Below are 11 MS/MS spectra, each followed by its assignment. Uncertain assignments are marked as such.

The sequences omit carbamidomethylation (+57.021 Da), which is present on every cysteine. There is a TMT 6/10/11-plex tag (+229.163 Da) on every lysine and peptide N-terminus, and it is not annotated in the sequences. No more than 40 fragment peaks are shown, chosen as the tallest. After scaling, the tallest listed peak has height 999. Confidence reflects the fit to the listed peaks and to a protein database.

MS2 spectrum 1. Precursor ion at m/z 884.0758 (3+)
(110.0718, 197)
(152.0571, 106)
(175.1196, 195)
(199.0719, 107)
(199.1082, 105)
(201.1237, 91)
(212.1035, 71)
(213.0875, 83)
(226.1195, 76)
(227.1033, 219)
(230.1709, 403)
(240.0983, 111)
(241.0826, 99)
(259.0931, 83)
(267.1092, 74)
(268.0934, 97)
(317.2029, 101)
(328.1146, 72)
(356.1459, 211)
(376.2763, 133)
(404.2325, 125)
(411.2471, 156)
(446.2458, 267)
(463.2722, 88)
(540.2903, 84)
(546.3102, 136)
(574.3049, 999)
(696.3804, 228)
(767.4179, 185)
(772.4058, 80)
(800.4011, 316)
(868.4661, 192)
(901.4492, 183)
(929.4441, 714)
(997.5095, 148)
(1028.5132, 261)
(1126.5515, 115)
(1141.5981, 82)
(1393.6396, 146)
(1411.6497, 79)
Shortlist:
1) SEQPEEVLSS[+79.9663]EEETAGVEHVR (60%)
2) SEQPEEVLS[+79.9663]SEEETAGVEHVR (40%)
The doubt is over which residue is modified.
Measured neutral mass: 2649.206 Da
Explained peaks (first sequence): {"b3": 574.3049, "b6": 929.4441, "cleaved tag": 230.1709, "b5": 800.4011, "b2": 446.2458, "b7": 1028.5132, "y6": 696.3804, "int. PE": 227.1033, "int. PEE": 356.1459, "imm H": 110.0718, "y1": 175.1196, "y8": 868.4661, "y7": 767.4179, "a6": 901.4492, "y3": 411.2471, "y9": 997.5095, "a3": 546.3102, "y10": 1126.5515, "int. PE-28": 199.1082, "b1": 317.2029, "int. EE-18": 241.0826, "int. LS": 201.1237, "y4": 540.2903, "int. EE": 259.0931, "b8": 1141.5981, "a5": 772.4058, "y13-98": 1411.6497, "int. QP": 226.1195, "int. EH": 267.1092}

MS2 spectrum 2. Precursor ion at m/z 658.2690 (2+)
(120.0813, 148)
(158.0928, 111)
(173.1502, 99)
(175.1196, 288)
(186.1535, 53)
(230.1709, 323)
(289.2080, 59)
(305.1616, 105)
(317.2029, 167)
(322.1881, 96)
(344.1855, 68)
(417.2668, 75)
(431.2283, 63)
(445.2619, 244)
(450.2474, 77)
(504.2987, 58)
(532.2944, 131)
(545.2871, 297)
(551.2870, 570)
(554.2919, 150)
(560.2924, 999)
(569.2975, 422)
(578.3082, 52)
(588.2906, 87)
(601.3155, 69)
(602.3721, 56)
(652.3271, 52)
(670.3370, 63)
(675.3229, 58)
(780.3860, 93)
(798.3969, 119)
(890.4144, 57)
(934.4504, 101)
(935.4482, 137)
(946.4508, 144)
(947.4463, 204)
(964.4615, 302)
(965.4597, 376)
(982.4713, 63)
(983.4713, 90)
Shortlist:
1) SQSS[+79.9663]S[+79.9663]QFR (90%)
2) SQS[+79.9663]SS[+79.9663]QFR (5%)
The doubt is over which residue is modified.
Precursor error: +1.9 ppm; Backbone bonds with an ion: 6 of 7; Measured neutral mass: 1314.523 Da; Order taken from the database: none
Explained peaks (first sequence): {"cleaved tag": 230.1709, "y1": 175.1196, "b2": 445.2619, "b1": 317.2029, "imm F": 120.0813, "b3": 532.2944, "y1-17": 158.0928, "y2-17": 305.1616, "y2": 322.1881, "y3": 450.2474, "a2": 417.2668, "b4-98": 601.3155, "a1": 289.2080, "a3": 504.2987}

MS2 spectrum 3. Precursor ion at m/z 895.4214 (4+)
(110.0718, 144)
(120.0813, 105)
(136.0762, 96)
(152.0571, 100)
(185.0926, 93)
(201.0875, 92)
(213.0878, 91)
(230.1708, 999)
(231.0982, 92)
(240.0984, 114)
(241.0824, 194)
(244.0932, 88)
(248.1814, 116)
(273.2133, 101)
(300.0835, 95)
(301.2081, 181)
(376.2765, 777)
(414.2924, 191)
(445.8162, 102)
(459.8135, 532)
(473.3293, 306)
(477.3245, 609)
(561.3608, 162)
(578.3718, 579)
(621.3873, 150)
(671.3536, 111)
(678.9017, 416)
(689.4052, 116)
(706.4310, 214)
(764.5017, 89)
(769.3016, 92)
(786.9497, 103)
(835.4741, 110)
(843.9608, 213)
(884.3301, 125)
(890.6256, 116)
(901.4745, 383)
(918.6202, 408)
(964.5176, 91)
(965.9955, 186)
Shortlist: not identified
Measured neutral mass: 3577.656 Da

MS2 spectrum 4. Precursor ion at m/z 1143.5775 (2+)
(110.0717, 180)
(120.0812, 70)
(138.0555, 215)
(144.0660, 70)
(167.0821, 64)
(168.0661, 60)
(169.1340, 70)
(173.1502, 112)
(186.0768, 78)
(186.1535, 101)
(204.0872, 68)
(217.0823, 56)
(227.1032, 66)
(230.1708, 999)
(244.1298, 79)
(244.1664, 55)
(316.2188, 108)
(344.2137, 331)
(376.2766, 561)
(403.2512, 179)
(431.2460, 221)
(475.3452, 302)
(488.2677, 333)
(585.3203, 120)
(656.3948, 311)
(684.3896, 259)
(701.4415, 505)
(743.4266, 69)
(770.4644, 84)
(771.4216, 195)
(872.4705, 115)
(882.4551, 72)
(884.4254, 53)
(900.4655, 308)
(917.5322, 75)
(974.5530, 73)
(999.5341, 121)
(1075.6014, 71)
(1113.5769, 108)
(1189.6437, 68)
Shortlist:
1) NSGPVSEVNTGFS[+79.9663]PEVK (99%)
Precursor error: +2.5 ppm; Backbone bonds with an ion: 12 of 16; Measured neutral mass: 2285.140 Da; Order taken from the database: T10-S13, P14-E15
Explained peaks: {"cleaved tag": 230.1708, "y1": 376.2766, "y4": 701.4415, "b3": 488.2677, "b1": 344.2137, "a5": 656.3948, "b7": 900.4655, "y2": 475.3452, "b5": 684.3896, "b2": 431.2460, "b6": 771.4216, "a2": 403.2512, "b8": 999.5341, "b4": 585.3203, "a7": 872.4705, "a1": 316.2188, "b9": 1113.5769, "y5-98": 770.4644, "y6-98": 917.5322, "y7-98": 974.5530, "b7-18": 882.4551, "y8-98": 1075.6014, "imm F": 120.0812, "a6": 743.4266, "y9-98": 1189.6437, "int. PE": 227.1032, "int. SE": 217.0823}

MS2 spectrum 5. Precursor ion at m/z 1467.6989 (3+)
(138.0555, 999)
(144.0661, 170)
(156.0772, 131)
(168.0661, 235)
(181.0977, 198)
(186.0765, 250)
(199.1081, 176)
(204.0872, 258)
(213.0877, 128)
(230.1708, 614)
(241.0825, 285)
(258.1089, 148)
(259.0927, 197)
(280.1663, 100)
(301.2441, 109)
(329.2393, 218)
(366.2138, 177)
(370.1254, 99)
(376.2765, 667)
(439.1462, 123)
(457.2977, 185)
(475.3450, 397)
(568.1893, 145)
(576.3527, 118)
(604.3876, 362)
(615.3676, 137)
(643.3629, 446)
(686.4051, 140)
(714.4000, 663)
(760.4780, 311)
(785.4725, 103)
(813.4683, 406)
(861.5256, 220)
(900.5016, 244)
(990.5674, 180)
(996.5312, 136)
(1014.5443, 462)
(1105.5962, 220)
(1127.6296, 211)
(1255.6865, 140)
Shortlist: none found
Measured neutral mass: 4400.075 Da

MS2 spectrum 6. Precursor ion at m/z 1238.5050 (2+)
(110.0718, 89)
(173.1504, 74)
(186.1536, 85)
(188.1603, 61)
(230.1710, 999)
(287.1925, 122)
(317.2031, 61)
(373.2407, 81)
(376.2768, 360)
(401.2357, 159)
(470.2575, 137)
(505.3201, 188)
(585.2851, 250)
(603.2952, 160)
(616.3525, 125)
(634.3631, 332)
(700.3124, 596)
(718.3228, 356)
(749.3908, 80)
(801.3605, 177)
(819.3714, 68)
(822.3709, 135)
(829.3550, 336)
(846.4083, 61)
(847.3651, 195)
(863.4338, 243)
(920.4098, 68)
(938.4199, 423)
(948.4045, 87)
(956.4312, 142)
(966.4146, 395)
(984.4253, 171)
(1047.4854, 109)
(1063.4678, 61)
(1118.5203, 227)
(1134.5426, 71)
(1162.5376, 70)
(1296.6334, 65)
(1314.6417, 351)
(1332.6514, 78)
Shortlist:
1) GNS[+79.9663]DDEHPVAS[+79.9663]DNDEEK (99%)
Precursor error: +2.9 ppm; Backbone bonds with an ion: 7 of 16; Measured neutral mass: 2474.995 Da; Order taken from the database: S3-D12
Explained peaks: {"cleaved tag": 230.1710, "b5-98": 700.3124, "b7-98": 966.4146, "y1": 376.2768, "y10-98": 1314.6417, "b6-98": 829.3550, "y3": 634.3631, "b4-98": 585.2851, "y5": 863.4338, "y8-98": 1118.5203, "y2": 505.3201, "b2": 401.2357, "b3-98": 470.2575, "y3-18": 616.3525, "b1": 287.1925, "y7-98": 1047.4854, "imm H": 110.0718, "a2": 373.2407, "y4": 749.3908, "b9-98": 1162.5376, "y5-17": 846.4083, "b8-98": 1063.4678}

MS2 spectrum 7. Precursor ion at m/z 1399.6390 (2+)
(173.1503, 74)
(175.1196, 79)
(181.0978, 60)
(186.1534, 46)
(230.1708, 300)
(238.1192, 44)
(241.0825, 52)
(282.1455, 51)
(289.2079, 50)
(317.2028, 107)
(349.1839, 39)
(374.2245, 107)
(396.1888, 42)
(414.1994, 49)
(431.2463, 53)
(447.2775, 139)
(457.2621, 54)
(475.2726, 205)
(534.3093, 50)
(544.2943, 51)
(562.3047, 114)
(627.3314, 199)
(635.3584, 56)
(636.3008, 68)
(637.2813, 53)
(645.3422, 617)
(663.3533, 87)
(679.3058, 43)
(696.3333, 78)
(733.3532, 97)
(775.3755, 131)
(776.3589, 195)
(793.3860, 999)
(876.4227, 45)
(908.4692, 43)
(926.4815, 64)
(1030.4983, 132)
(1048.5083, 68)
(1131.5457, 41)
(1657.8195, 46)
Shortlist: unidentified
Measured neutral mass: 2797.263 Da

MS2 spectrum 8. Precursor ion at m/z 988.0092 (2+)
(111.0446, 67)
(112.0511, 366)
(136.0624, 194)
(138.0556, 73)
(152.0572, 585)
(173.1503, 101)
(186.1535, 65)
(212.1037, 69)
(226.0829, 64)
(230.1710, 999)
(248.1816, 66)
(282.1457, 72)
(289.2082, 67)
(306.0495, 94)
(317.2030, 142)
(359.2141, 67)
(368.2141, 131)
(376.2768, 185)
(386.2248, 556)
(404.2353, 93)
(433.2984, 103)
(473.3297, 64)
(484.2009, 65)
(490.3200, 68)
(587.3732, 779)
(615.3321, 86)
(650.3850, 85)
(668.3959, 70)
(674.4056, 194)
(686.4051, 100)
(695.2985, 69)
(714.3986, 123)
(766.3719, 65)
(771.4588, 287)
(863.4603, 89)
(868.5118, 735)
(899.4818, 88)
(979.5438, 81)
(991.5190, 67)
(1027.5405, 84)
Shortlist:
1) SSPNVANQPPS[+79.9663]PGGK (55%)
2) SS[+79.9663]PNVANQPPSPGGK (45%)
The doubt is over which residue is modified.
Measured neutral mass: 1974.004 Da
Explained peaks (first sequence): {"cleaved tag": 230.1710, "y4": 587.3732, "b2-18": 386.2248, "y1": 376.2768, "b1": 317.2030, "b5": 714.3986, "y2": 433.2984, "a5": 686.4051, "b2": 404.2353, "b7": 899.4818, "b4": 615.3321, "b8": 1027.5405, "int. PGG": 212.1037, "y3": 490.3200, "a1": 289.2082}

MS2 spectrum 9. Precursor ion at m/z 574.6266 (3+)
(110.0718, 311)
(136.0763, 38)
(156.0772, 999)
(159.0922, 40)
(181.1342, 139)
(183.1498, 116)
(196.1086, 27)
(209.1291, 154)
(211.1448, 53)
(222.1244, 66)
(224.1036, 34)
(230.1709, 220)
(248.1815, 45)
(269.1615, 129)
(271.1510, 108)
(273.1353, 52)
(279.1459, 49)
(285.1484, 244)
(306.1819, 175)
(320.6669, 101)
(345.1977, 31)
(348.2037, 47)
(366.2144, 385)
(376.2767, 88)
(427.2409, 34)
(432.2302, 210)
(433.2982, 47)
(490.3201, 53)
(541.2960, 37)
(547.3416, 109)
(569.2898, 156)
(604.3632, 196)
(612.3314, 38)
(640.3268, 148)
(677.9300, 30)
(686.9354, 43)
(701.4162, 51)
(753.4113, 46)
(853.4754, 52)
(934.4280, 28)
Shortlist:
1) SDHALTS[+79.9663]PGGGGK (65%)
2) SDHALT[+79.9663]SPGGGGK (30%)
The doubt is over which residue is modified.
Measured neutral mass: 1720.858 Da
Explained peaks (first sequence): {"imm H": 110.0718, "b3^2": 285.1484, "cleaved tag": 230.1709, "b2": 432.2302, "y5": 604.3632, "b3": 569.2898, "b4": 640.3268, "y4": 547.3416, "b4^2": 320.6669, "y1": 376.2767, "y3": 490.3201, "y6": 701.4162, "y2": 433.2982, "b5": 753.4113, "a4": 612.3314, "a3": 541.2960}

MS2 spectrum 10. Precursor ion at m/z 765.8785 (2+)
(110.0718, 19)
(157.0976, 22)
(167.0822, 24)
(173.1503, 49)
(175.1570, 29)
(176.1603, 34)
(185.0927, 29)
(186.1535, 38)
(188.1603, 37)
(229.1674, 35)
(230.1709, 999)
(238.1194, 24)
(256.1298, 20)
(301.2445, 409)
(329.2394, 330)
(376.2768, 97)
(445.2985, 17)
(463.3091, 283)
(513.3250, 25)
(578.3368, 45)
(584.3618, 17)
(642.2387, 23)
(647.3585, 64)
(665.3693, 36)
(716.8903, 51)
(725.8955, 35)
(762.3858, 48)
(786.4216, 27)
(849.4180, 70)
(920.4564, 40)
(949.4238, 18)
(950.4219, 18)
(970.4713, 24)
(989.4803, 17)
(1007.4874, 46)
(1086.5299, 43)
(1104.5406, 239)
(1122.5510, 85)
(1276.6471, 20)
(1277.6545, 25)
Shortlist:
1) VPSASDS[+79.9663]DSK (95%)
2) VPSAS[+79.9663]DSDSK (5%)
The doubt is over which residue is modified.
Precursor error: +2.9 ppm; Backbone bonds with an ion: 7 of 9; Measured neutral mass: 1529.742 Da; Order taken from the database: P2-S3, S5-D6
Explained peaks (first sequence): {"cleaved tag": 230.1709, "a1": 301.2445, "b1": 329.2394, "y2": 463.3091, "y9-98": 1104.5406, "y1": 376.2768, "y6-98": 849.4180, "y4-98": 647.3585, "precursor-98^2": 716.8903, "y5-98": 762.3858, "y8-98": 1007.4874, "y3": 578.3368, "y7-98": 920.4564, "int. PS": 185.0927, "b6": 786.4216, "b3": 513.3250, "int. PSA-18": 238.1194, "b8-98": 970.4713, "int. PS-18": 167.0822, "int. PS-28": 157.0976, "int. PSA": 256.1298, "b4": 584.3618, "y2-18": 445.2985}

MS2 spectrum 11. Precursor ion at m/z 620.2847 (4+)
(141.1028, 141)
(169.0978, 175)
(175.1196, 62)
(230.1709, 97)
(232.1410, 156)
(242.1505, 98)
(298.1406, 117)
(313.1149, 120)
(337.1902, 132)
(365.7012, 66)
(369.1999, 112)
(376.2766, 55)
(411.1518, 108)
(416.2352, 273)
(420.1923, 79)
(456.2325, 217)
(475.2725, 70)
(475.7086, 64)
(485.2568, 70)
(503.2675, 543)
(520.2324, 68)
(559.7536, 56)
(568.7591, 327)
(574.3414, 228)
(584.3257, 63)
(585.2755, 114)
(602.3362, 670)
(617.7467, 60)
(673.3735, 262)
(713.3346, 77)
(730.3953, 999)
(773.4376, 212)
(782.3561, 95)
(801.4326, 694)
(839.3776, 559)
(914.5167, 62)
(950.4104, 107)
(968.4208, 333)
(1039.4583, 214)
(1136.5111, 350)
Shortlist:
1) ADSVAGAIQSDPAEGS[+79.9663]QESHGR (99%)
Precursor error: +3.0 ppm; Backbone bonds with an ion: 14 of 21; Measured neutral mass: 2477.110 Da; Order taken from the database: A1-D2, Q9-D11, P12-S16
Explained peaks: {"b6": 730.3953, "b7": 801.4326, "b4": 602.3362, "b3": 503.2675, "y11-98": 1136.5111, "y9-98": 968.4208, "y11-98^2": 568.7591, "b2": 416.2352, "b5": 673.3735, "a4": 574.3414, "y4": 456.2325, "y10-98": 1039.4583, "a7": 773.4376, "int. PA": 169.0978, "y2": 232.1410, "int. PA-28": 141.1028, "int. PAE": 298.1406, "y5": 585.2755, "y3": 369.1999, "int. IQ": 242.1505, "cleaved tag": 230.1709, "y7-98": 782.3561, "y8-98^2": 420.1923, "y6": 713.3346, "b3-18": 485.2568, "a3": 475.2725, "y10-98^2": 520.2324, "b4-18": 584.3257, "y1": 175.1196, "b8": 914.5167, "y11^2": 617.7467}

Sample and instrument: This one is from Mus musculus. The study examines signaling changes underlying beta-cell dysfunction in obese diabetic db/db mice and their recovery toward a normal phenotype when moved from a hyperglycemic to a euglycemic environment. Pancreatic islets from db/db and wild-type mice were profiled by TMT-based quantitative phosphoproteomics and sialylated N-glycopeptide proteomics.